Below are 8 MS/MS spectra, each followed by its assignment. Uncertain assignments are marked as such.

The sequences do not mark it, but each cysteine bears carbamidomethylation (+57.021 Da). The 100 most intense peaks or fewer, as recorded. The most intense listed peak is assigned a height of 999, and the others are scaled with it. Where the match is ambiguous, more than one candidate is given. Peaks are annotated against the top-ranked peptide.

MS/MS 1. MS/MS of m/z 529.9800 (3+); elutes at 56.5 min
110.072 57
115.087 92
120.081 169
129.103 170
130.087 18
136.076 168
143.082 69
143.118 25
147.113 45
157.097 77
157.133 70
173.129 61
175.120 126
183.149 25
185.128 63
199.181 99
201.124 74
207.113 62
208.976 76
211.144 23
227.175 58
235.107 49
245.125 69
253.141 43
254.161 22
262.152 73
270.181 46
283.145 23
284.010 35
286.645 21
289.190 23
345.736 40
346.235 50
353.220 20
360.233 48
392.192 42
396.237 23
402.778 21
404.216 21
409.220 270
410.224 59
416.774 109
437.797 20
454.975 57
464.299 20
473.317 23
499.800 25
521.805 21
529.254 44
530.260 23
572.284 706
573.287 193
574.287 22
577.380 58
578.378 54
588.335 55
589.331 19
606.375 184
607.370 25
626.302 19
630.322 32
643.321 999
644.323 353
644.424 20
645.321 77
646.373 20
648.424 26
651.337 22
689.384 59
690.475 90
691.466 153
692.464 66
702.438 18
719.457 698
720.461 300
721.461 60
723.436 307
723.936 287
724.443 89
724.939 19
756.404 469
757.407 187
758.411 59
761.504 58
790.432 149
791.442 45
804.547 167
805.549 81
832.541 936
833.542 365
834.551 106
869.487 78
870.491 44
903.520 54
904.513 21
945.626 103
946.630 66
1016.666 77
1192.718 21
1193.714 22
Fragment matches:
175.120  y1
262.152  y2
409.220  y3
572.284  y4
286.645  y4++
643.321  y5
756.404  y6
869.487  y7
1192.718  y10
723.436  y12++
143.082  b2
396.237  b4
606.375  b6
719.457  b7
360.233  b7++
832.541  b8
416.774  b8++
945.626  b9
473.317  b9++
1016.666  b10
245.125  y2-NH3
392.192  y3-NH3
702.438  b7-NH3
115.087  a2
578.378  a6
691.466  a7
804.547  a8
157.133  int(LA-CO)
183.149  int(PL-CO)
185.128  int(LA)
199.181  int(LL-CO)
207.113  int(AY-CO)
211.144  int(PL)
227.175  int(LL)
235.107  int(AY)
254.161  int(PR)
464.299  int(PRPL)
577.380  int(PRPLL)
120.081  F immonium
136.076  Y immonium
410.224  y3 M+1
573.287  y4 M+1
574.287  y4 M+2
644.323  y5 M+1
645.321  y5 M+2
692.464  a7 M+1
720.461  b7 M+1
721.461  b7 M+2
723.936  y12++ M+1
724.443  y12++ M+2
724.939  y12++ M+3
757.407  y6 M+1
758.411  y6 M+2
805.549  a8 M+1
833.542  b8 M+1
834.551  b8 M+2
870.491  y7 M+1
946.630  b9 M+1
1193.714  y10 M+1
Putative peptide: AAPRPLLLLAYFSR, 99%
Modified residues: none; Measured neutral mass: 1586.918 Da; Residues the ladder does not order: P3-R4, P5-L6

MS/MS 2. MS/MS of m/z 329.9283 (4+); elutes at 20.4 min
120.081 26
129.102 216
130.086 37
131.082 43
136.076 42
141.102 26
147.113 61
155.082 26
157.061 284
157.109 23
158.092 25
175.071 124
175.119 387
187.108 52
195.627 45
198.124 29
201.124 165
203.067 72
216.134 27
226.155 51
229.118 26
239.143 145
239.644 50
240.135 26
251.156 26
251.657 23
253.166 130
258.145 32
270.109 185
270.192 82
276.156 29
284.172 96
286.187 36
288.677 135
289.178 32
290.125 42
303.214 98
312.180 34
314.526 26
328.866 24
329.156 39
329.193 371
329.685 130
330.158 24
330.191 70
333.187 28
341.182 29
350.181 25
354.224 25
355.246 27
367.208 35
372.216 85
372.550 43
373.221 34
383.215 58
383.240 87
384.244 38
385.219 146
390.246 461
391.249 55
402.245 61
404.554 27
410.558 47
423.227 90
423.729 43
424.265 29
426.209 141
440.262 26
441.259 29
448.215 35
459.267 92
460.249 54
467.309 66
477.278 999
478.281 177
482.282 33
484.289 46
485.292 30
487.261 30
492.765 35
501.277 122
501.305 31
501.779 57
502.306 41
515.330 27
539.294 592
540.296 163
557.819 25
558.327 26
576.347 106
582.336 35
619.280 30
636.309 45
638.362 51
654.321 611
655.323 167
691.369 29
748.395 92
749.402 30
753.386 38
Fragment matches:
175.119  y1
303.214  y2
390.246  y3
195.627  y3++
477.278  y4
239.143  y4++
576.347  y5
288.677  y5++
691.369  y6
748.395  y7
423.227  y8++
501.277  y9++
557.819  y10++
372.216  y10+++
410.558  y11+++
203.067  b2
157.109  y1-H2O
158.092  y1-NH3
286.187  y2-NH3
459.267  y4-H2O
460.249  y4-NH3
492.765  y9-NH3++
175.071  a2
155.082  int(PG)
187.108  int(VS)
198.124  int(SK-H2O)
201.124  int(DL-CO)
216.134  int(SK)
229.118  int(DL)
270.109  int(PGD)
270.192  int(LR)
385.219  int(DLR)
424.265  int(LRPG)
426.209  int(RPGD)
239.644  y4++ M+1
289.178  y5++ M+1
372.550  y10+++ M+1
391.249  y3 M+1
423.729  y8++ M+1
478.281  y4 M+1
501.779  y9++ M+1
749.402  y7 M+1
Putative peptide: SDLRPGDVSSKR, 99%
Modified residues: none; Measured neutral mass: 1315.684 Da; Residues the ladder does not order: none

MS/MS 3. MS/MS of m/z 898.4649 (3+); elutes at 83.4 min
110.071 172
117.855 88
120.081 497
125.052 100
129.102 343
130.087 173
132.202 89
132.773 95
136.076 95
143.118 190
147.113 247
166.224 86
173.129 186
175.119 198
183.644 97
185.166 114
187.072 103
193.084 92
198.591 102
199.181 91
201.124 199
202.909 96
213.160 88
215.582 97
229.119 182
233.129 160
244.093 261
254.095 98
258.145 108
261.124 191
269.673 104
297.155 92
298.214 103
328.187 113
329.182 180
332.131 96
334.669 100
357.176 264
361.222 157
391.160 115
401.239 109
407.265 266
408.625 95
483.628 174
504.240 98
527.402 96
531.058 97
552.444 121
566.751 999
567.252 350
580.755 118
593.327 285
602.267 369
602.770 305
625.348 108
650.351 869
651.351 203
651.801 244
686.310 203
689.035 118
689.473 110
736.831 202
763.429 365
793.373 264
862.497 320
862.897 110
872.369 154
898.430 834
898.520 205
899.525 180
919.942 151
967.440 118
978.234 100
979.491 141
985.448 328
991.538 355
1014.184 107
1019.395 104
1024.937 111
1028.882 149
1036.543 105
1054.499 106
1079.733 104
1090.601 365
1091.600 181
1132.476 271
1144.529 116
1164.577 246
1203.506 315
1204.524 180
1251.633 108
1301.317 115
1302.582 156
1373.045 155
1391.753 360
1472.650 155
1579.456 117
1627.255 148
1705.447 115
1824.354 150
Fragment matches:
147.113  y1
407.265  y3
593.327  y5
650.351  y6
763.429  y7
862.497  y8
991.538  y9
1090.601  y10
1391.753  y13
686.310  b8
872.369  b10
985.448  b11
1132.476  b12
1203.506  b13
1302.582  b14
129.102  y1-H2O
130.087  y1-NH3
967.440  b11-H2O
1472.650  b16-H2O
244.093  int(GGE)
258.145  int(AVS)
328.187  int(VEV)
357.176  int(VQE)
391.160  int(GGEF)
401.239  int(VSTL)
120.081  F immonium
651.351  y6 M+1
1091.600  y10 M+1
Putative peptide: AGSGGVQEDALM[+15.9949]AVSTLVEVLGGEFLK, 99%
Modified residues: oxidation on M12; Measured neutral mass: 2692.373 Da; Residues the ladder does not order: A1-E8, D9-A10, S15-L17, G23-E24, F25-L26

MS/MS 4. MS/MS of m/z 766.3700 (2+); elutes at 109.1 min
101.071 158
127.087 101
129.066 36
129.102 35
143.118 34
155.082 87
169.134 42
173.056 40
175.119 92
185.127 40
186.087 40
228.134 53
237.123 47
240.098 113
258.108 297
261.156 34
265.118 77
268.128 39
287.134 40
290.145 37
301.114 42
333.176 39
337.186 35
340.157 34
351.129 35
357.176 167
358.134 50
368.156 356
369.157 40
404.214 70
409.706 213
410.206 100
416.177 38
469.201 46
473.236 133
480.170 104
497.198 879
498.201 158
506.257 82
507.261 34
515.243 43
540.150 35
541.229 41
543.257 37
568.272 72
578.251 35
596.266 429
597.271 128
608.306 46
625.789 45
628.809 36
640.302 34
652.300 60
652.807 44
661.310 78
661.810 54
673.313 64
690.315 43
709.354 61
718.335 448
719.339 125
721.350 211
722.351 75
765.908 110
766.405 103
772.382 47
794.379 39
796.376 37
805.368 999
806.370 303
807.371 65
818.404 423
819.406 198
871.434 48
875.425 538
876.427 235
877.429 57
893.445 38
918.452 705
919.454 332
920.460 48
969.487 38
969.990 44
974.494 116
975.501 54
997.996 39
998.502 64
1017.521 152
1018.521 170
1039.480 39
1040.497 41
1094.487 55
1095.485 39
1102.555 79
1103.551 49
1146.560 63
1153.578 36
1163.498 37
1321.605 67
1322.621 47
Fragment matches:
175.119  y1
506.257  y4
718.335  y6
805.368  y7
918.452  y8
1017.521  y9
1146.560  y10
258.108  b2
287.134  y2-NH3
628.809  y11-H2O++
240.098  b2-H2O
368.156  b3-H2O
497.198  b4-H2O
596.266  b5-H2O
709.354  b6-H2O
796.376  b7-H2O
357.176  int(QEV)
101.071  Q immonium
369.157  b3-H2O M+1
498.201  b4-H2O M+1
507.261  y4 M+1
597.271  b5-H2O M+1
719.339  y6 M+1
806.370  y7 M+1
807.371  y7 M+2
919.454  y8 M+1
920.460  y8 M+2
1018.521  y9 M+1
Putative peptide: Q[+0.9840]QQEVISPDTTER, 70%; or QQ[+0.9840]QEVISPDTTER, 15%
These differ only in where the modification sits.
Measured neutral mass: 1530.725 Da

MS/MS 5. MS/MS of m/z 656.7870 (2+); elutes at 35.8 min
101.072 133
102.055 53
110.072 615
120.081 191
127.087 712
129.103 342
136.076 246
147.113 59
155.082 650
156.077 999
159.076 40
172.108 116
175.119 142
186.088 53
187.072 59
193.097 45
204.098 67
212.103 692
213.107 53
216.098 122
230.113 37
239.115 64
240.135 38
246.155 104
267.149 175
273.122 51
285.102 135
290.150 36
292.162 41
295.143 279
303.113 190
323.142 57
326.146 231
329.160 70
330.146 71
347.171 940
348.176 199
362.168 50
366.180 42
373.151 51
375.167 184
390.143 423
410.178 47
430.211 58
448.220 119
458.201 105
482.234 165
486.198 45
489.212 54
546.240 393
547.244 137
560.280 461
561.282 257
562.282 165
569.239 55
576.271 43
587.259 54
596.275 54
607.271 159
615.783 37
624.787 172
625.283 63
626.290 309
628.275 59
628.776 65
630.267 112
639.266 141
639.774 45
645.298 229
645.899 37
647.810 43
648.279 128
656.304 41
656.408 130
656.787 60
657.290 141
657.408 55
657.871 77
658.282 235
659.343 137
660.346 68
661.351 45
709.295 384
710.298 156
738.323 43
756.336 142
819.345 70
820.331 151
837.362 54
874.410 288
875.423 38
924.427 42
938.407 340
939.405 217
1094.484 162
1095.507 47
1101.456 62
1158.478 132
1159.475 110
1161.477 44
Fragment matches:
156.077  y1
303.113  y2
390.143  y3
489.212  y4
546.240  y5
709.295  y6
837.362  y7
938.407  y8
1101.456  y9
1158.478  y10
628.275  y11++
155.082  b2
212.103  b3
375.167  b4
239.115  y2-CH4SO
285.102  y2-H2O
326.146  y3-CH4SO
482.234  y5-CH4SO
645.298  y6-CH4SO
819.345  y7-H2O
820.331  y7-NH3
410.178  y7-H2O++
874.410  y8-CH4SO
596.275  y11-CH4SO++
458.201  b5-H2O
127.087  a2
347.171  a4
624.787  prec-CH4SO++
648.279  prec-NH3++
656.787  prec++
230.113  int(TQ)
448.220  int(QYGV)
101.072  Q immonium
110.072  H immonium
136.076  Y immonium
213.107  b3 M+1
348.176  a4 M+1
547.244  y5 M+1
625.283  prec-CH4SO++ M+1
628.776  y11++ M+1
710.298  y6 M+1
939.405  y8 M+1
1159.475  y10 M+1
Putative peptide: GPGYTQYGVSM[+15.9949]H, 99%
Modified residues: oxidation on M11; Measured neutral mass: 1311.559 Da; Residues the ladder does not order: none

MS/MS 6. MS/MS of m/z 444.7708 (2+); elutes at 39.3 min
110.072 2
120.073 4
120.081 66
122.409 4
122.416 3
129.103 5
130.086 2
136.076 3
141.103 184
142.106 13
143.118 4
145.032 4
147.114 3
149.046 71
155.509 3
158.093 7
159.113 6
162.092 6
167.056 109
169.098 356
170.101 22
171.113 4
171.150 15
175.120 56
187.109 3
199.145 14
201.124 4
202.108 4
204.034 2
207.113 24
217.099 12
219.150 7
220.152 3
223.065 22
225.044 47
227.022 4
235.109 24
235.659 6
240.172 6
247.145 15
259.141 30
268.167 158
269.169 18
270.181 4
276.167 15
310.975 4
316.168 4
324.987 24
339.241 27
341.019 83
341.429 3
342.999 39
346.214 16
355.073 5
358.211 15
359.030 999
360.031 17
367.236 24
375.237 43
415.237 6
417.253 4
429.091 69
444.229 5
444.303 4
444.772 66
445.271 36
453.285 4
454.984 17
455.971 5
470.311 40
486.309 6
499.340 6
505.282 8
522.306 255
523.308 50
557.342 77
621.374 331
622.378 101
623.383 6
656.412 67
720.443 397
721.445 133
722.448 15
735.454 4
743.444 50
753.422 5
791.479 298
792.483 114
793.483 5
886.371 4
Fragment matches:
175.120  y1
276.167  y2
375.237  y3
522.306  y4
621.374  y5
720.443  y6
791.479  y7
169.098  b2
268.167  b3
367.236  b4
158.093  y1-NH3
259.141  y2-NH3
358.211  y3-NH3
505.282  y4-NH3
141.103  a2
240.172  a3
339.241  a4
444.772  prec++
143.118  int(AV-CO)
171.113  int(AV)
171.150  int(VV-CO)
199.145  int(VV)
201.124  int(VT)
219.150  int(VF-CO)
247.145  int(VF)
270.181  int(AVV)
346.214  int(VVF)
417.253  int(AVVF)
120.081  F immonium
142.106  a2 M+1
170.101  b2 M+1
269.169  b3 M+1
445.271  prec++ M+1
523.308  y4 M+1
622.378  y5 M+1
623.383  y5 M+2
721.445  y6 M+1
722.448  y6 M+2
792.483  y7 M+1
793.483  y7 M+2
Putative peptide: PAVVFVTR, 99%
Modified residues: none; Measured neutral mass: 887.527 Da; Residues the ladder does not order: none

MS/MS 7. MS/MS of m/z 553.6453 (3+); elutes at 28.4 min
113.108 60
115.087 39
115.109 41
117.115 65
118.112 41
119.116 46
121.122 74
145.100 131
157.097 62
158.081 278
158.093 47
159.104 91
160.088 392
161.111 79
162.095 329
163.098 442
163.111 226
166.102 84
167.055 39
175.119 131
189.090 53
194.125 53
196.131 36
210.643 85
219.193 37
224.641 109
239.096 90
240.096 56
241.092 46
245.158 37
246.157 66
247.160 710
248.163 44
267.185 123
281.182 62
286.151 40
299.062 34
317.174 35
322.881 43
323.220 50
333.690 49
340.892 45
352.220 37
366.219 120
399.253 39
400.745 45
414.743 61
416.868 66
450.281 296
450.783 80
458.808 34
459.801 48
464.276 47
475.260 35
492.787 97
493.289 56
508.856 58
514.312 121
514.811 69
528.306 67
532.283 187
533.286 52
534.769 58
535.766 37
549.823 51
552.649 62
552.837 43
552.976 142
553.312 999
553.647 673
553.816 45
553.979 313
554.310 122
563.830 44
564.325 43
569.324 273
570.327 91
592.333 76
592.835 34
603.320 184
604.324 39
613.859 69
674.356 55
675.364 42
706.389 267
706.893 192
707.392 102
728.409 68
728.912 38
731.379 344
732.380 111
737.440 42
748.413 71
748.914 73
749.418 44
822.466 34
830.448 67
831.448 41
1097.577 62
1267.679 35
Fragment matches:
175.119  y1
246.157  y2
475.260  y5
532.283  y6
603.320  y7
674.356  y8
731.379  y9
830.448  y10
158.093  y1-NH3
286.151  y3-NH3
533.286  y6 M+1
604.324  y7 M+1
675.364  y8 M+1
732.380  y9 M+1
831.448  y10 M+1
Putative peptide: PGPRGIPGPVGAAGATGAR, 90%
Modified residues: none; Measured neutral mass: 1657.914 Da; Residues the ladder does not order: P1-P9, A15-G17

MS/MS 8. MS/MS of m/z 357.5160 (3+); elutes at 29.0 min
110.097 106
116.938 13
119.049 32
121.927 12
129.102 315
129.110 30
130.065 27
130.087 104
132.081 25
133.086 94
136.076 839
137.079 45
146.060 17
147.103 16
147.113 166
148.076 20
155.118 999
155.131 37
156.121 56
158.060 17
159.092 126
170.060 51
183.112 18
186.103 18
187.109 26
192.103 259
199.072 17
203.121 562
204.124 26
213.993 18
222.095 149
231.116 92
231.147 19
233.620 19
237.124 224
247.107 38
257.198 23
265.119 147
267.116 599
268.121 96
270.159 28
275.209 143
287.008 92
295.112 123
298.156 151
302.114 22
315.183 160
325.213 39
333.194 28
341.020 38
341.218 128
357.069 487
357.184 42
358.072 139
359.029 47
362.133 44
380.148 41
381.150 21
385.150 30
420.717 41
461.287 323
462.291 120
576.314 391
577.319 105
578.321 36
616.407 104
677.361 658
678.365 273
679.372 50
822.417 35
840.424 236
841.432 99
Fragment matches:
147.113  y1
275.209  y2
461.287  y3
231.147  y3++
576.314  y4
677.361  y5
840.424  y6
420.717  y6++
231.116  b2
129.102  y1-H2O
130.087  y1-NH3
257.198  y2-H2O
822.417  y6-H2O
203.121  a2
237.124  int(YT-CO)
247.107  int(YT-H2O)
265.119  int(YT)
267.116  int(MY-CO)
295.112  int(MY)
302.114  int(DW)
315.183  int(WK)
362.133  int(YTD-H2O)
380.148  int(YTD)
136.076  Y immonium
159.092  W immonium
137.079  Y immonium M+1
204.124  a2 M+1
268.121  int(MY-CO) M+1
381.150  int(YTD) M+1
462.291  y3 M+1
577.319  y4 M+1
578.321  y4 M+2
678.365  y5 M+1
679.372  y5 M+2
841.432  y6 M+1
Putative peptide: VMYTDWKK, 99%
Modified residues: none; Measured neutral mass: 1069.526 Da; Residues the ladder does not order: V1-M2

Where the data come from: Taxon: Homo sapiens. Fragmentation | HCD.